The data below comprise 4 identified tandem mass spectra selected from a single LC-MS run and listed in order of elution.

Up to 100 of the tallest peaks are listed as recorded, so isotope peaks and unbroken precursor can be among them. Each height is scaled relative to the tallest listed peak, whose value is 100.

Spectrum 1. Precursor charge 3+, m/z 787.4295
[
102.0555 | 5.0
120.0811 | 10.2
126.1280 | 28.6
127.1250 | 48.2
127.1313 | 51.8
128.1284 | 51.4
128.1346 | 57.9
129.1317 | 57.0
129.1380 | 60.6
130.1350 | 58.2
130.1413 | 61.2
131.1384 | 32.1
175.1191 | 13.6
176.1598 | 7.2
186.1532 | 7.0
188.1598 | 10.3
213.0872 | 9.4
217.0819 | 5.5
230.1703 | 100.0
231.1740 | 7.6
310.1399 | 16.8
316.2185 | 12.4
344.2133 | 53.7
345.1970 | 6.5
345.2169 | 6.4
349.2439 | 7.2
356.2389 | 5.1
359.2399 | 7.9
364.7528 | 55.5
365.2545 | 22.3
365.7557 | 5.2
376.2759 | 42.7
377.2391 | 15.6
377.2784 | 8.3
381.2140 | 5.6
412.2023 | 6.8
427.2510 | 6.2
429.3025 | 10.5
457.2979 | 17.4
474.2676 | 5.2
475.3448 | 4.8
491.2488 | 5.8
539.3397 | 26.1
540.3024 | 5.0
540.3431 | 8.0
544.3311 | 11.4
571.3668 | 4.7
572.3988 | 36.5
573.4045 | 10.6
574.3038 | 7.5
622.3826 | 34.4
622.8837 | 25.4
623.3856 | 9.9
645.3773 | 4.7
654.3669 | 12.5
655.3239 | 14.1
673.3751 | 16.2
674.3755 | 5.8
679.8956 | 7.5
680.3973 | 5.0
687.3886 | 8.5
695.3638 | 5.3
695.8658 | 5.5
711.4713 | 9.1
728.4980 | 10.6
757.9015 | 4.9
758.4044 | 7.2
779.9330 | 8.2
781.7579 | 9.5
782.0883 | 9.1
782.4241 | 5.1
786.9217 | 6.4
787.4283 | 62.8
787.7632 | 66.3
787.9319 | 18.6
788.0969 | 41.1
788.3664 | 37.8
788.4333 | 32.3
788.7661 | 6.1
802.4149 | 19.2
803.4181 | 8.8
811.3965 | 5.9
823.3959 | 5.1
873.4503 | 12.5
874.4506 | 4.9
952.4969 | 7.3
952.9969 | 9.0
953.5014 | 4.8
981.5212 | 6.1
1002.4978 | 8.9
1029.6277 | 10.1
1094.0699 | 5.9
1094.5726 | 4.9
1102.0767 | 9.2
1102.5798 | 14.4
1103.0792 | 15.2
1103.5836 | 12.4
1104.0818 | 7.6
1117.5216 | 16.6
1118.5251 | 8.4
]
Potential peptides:
1) [TMT6plex]-NLSEEAEN[Deamidated]TISVDRPVK[TMT6plex] (0.99)
What each peak is: 102.06 (immonium E) | 126.13 (reporter) | 127.13 (reporter) | 127.13 (reporter) | 128.13 (reporter) | 128.13 (reporter) | 129.13 (reporter) | 129.14 (reporter) | 130.14 (reporter) | 130.14 (reporter) | 131.14 (reporter) | 217.08 (internal SE) | 230.17 (intact tag) | 231.17 (intact tag 13C) | 316.22 (a1) | 344.21 (b1) | 345.22 (b1 13C) | 356.24 (y4-NH3²⁺) | 364.75 (y4²⁺) | 365.25 (y4²⁺ 13C) | 365.76 (y4²⁺ 13C2) | 376.28 (y1) | 377.28 (y1 13C) | 429.30 (a2) | 457.30 (b2) | 475.34 (y2) | 544.33 (b3) | 572.40 (y3) | 573.40 (y3 13C) | 622.38 (y9²⁺) | 622.88 (y9²⁺ 13C) | 623.39 (y9²⁺ 13C2) | 645.38 (a4) | 673.38 (b4) | 674.38 (b4 13C) | 679.90 (y10²⁺) | 680.40 (y10²⁺ 13C) | 711.47 (y4-NH3) | 728.50 (y4) | 779.93 (y12²⁺) | 781.76 (p-NH3³⁺) | 782.09 (p-NH3³⁺ 13C) | 782.42 (p-NH3³⁺ 13C2) | 787.43 (p³⁺) | 787.76 (p³⁺ 13C) | 788.10 (p³⁺ 13C2) | 788.43 (p³⁺ 13C3) | 802.41 (b5) | 803.42 (b5 13C) | 873.45 (b6) | 874.45 (b6 13C) | 952.50 (y15²⁺) | 953.00 (y15²⁺ 13C) | 953.50 (y15²⁺ 13C2) | 1002.50 (b7) | 1029.63 (y7) | 1117.52 (b8) | 1118.53 (b8 13C)

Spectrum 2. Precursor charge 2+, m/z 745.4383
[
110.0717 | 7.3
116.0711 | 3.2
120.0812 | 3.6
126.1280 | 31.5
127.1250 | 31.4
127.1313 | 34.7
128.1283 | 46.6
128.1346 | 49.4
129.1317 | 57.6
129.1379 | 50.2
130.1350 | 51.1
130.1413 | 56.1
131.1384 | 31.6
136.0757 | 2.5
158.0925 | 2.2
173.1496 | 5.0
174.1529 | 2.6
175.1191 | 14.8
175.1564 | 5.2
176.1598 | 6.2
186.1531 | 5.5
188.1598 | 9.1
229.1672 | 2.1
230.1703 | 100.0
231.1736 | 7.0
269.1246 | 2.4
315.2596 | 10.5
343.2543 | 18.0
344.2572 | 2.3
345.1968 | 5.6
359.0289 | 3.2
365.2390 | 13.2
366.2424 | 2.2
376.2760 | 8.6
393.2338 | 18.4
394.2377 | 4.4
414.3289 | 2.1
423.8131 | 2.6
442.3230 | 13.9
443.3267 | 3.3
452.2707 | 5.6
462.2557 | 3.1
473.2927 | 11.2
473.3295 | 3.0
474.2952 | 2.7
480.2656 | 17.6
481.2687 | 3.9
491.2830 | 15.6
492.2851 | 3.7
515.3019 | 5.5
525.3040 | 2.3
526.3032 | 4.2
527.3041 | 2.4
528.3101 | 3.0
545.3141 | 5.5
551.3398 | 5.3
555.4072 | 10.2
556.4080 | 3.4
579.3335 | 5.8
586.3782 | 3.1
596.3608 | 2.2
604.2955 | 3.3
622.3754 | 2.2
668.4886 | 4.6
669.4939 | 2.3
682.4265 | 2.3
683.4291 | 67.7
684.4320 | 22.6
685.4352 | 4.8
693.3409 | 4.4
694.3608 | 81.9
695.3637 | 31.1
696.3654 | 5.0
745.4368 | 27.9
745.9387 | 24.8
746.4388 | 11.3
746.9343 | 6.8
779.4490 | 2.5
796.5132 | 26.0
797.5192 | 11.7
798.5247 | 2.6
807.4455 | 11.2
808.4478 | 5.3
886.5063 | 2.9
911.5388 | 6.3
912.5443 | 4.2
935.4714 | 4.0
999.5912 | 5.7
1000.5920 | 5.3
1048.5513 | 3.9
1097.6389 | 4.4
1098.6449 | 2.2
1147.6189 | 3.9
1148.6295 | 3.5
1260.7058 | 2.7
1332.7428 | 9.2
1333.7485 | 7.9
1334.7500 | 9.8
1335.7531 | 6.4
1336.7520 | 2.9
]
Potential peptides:
1) [TMT6plex]-YSVDIPLD[Dehydrated]K[TMT6plex] (0.90)
What each peak is: 126.13 (reporter) | 127.13 (reporter) | 127.13 (reporter) | 128.13 (reporter) | 128.13 (reporter) | 129.13 (reporter) | 129.14 (reporter) | 130.14 (reporter) | 130.14 (reporter) | 131.14 (reporter) | 136.08 (immonium Y) | 230.17 (intact tag) | 231.17 (intact tag 13C) | 365.24 (a1) | 366.24 (a1 13C) | 376.28 (y1) | 393.23 (b1) | 394.24 (b1 13C) | 452.27 (a2) | 462.26 (b2-H2O) | 473.29 (y2) | 474.30 (y2 13C) | 480.27 (b2) | 481.27 (b2 13C) | 551.34 (a3) | 579.33 (b3) | 586.38 (y3) | 683.43 (y4) | 684.43 (y4 13C) | 685.44 (y4 13C2) | 694.36 (b4) | 695.36 (b4 13C) | 696.37 (b4 13C2) | 745.44 (p²⁺) | 745.94 (p²⁺ 13C) | 746.44 (p²⁺ 13C2) | 746.93 (p²⁺ 13C3) | 779.45 (a5) | 796.51 (y5) | 797.52 (y5 13C) | 798.52 (y5 13C2) | 807.45 (b5) | 808.45 (b5 13C) | 911.54 (y6) | 912.54 (y6 13C) | 1097.64 (y8) | 1098.64 (y8 13C)

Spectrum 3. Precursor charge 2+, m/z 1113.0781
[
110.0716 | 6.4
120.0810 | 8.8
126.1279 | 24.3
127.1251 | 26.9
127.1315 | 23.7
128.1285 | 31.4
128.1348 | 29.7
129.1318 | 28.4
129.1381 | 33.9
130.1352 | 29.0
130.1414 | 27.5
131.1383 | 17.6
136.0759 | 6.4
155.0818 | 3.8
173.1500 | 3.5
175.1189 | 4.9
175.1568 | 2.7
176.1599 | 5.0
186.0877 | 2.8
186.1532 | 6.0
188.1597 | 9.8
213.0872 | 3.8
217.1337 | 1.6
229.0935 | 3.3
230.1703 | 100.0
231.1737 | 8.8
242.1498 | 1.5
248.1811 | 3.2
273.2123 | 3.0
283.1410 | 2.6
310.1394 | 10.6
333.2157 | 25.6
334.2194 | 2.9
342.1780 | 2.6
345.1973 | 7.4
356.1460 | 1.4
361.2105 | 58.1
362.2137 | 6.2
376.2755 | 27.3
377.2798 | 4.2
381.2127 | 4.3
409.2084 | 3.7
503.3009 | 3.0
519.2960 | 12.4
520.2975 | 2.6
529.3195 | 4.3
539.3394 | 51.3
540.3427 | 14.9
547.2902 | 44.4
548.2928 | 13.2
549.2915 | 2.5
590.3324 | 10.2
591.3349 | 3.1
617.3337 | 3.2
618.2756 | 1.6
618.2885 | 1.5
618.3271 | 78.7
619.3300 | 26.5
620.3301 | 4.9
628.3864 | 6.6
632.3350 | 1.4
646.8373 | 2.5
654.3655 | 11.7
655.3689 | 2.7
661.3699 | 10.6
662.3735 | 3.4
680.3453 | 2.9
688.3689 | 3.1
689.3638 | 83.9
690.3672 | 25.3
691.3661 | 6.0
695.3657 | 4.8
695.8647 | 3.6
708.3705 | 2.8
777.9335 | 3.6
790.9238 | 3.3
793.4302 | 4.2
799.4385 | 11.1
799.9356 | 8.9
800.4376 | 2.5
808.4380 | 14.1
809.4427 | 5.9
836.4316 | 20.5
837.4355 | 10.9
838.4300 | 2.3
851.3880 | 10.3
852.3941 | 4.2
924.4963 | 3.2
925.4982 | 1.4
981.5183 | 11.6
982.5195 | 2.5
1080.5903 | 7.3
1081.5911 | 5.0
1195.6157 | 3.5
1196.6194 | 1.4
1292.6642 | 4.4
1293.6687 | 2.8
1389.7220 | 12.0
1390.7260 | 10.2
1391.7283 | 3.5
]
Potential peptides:
1) [TMT6plex]-MWAAFPPDVGGNVDYK[TMT6plex] (0.99)
What each peak is: 120.08 (immonium F) | 126.13 (reporter) | 127.13 (reporter) | 127.13 (reporter) | 128.13 (reporter) | 128.13 (reporter) | 129.13 (reporter) | 129.14 (reporter) | 130.14 (reporter) | 130.14 (reporter) | 131.14 (reporter) | 136.08 (immonium Y) | 213.09 (internal PD) | 229.09 (internal GGN) | 230.17 (intact tag) | 231.17 (intact tag 13C) | 310.14 (internal PPD) | 333.22 (a1) | 334.22 (a1 13C) | 342.18 (internal FPP) | 361.21 (b1) | 362.21 (b1 13C) | 376.28 (y1) | 377.28 (y1 13C) | 409.21 (internal PPDV) | 519.30 (a2) | 520.30 (a2 13C) | 539.34 (y2) | 540.34 (y2 13C) | 547.29 (b2) | 548.29 (b2 13C) | 549.29 (b2 13C2) | 590.33 (a3) | 591.33 (a3 13C) | 618.33 (b3) | 619.33 (b3 13C) | 620.33 (b3 13C2) | 646.84 (y10²⁺) | 654.37 (y3) | 655.37 (y3 13C) | 661.37 (a4) | 662.37 (a4 13C) | 689.36 (b4) | 690.37 (b4 13C) | 691.37 (b4 13C2) | 695.37 (y11²⁺) | 695.86 (y11²⁺ 13C) | 808.44 (a5) | 809.44 (a5 13C) | 836.43 (b5) | 837.44 (b5 13C) | 924.50 (y6) | 925.50 (y6 13C) | 981.52 (y7) | 982.52 (y7 13C) | 1080.59 (y8) | 1081.59 (y8 13C) | 1195.62 (y9) | 1196.62 (y9 13C) | 1292.66 (y10) | 1293.67 (y10 13C) | 1389.72 (y11) | 1390.73 (y11 13C) | 1391.73 (y11 13C2)

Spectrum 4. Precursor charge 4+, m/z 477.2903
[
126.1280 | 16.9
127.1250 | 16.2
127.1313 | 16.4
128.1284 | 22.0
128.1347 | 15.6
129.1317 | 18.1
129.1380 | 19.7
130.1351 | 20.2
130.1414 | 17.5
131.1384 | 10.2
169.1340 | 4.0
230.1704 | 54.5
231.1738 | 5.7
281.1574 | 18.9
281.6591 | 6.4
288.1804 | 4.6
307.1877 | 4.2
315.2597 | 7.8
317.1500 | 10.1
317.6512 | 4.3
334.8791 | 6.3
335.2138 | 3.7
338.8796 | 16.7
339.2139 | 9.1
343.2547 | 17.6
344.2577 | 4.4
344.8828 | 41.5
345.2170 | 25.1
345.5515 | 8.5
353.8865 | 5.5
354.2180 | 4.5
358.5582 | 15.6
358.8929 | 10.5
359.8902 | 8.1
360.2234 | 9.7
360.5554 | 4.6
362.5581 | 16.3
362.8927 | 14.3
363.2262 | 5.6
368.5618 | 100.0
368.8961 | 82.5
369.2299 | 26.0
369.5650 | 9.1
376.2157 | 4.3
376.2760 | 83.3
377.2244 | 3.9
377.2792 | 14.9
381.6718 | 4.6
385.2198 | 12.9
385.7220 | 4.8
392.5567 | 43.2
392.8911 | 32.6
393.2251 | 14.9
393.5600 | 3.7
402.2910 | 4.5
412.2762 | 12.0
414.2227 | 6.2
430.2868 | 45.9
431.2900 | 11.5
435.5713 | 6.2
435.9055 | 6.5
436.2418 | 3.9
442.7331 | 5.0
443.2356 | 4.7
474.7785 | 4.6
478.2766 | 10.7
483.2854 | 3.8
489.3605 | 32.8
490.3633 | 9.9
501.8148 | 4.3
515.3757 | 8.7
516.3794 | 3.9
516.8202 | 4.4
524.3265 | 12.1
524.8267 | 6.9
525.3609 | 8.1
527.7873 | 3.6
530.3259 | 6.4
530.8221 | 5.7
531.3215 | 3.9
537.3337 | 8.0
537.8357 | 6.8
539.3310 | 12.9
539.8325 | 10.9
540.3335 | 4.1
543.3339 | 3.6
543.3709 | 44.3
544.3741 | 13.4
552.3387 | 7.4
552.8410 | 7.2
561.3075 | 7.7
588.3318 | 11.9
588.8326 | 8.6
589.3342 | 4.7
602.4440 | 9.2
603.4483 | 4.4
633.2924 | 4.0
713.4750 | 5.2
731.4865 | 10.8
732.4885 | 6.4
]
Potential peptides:
1) [TMT6plex]-ISLPVIGLDELLK[TMT6plex] with a calcium ion in place of two protons (+37.947 Da); the site is not settled (0.90)
What each peak is: 126.13 (reporter) | 127.13 (reporter) | 127.13 (reporter) | 128.13 (reporter) | 128.13 (reporter) | 129.13 (reporter) | 129.14 (reporter) | 130.14 (reporter) | 130.14 (reporter) | 131.14 (reporter) | 230.17 (intact tag) | 231.17 (intact tag 13C) | 315.26 (a1) | 343.25 (b1) | 344.26 (b1 13C) | 376.22 (y4-H2O²⁺) | 376.28 (y1) | 377.28 (y1 13C) | 385.22 (y4²⁺) | 385.72 (y4²⁺ 13C) | 402.29 (a2) | 412.28 (b2-H2O) | 430.29 (b2) | 431.29 (b2 13C) | 442.73 (y5²⁺) | 443.24 (y5²⁺ 13C) | 489.36 (y2) | 490.36 (y2 13C) | 515.38 (a3) | 516.38 (a3 13C) | 525.36 (b3-H2O) | 527.79 (y7²⁺) | 543.37 (b3) | 544.37 (b3 13C) | 602.44 (y3) | 603.45 (y3 13C)

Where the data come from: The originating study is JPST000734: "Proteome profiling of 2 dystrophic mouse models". Organism: Mus musculus. Proteome profiling of tibialis anterior muscle from wild-type C57BL/6 mice and two dystrophin-deficient Duchenne muscular dystrophy models (mdx and mdx52) at three ages, with three mice per group. Each age was analysed as one TMT10 set containing all three genotypes, then fractionated by peptide isoelectric focusing. Sample details: strain: C57BL/6 background; material: tibialis anterior muscle; health: mixed: healthy and Duchenne muscular dystrophy models; time: 16 weeks of age; multiplexed genotypes: wild type, mdx, mdx52 (3 mice each); fraction: IEF fraction 31. Proteins were proteolysed with trypsin. The spectra come from Q Exactive, and fragmentation was by HCD.